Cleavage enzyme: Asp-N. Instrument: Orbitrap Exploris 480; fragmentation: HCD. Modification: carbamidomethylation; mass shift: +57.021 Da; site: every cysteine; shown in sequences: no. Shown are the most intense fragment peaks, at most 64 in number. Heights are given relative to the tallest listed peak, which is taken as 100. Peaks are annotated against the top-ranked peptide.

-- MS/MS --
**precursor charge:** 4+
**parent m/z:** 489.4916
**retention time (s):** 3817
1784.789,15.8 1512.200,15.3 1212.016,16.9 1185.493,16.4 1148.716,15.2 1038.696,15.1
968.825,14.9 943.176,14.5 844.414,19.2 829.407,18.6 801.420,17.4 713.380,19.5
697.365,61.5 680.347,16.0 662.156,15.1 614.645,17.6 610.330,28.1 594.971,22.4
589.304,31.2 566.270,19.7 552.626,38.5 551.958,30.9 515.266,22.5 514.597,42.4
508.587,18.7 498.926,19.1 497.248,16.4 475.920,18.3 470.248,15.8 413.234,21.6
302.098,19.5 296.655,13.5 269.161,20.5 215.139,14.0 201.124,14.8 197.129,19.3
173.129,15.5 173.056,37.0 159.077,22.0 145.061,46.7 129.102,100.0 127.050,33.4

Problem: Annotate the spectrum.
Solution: 145.061 a2; 173.056 b2; 269.161 y2; 302.098 b3; 413.234 y7^2; 475.920 y12^3; 497.248 y4; 551.958 y14^3; 594.971 y15^3; 610.330 y5; 697.365 y6; 713.380 y12^2

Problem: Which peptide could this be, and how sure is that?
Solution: DGEIDERDSLKSLNNHL [very strong]

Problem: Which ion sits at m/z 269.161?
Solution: At m/z 269.161: y2, corresponding to the last 2 residues (HL), charge 1+.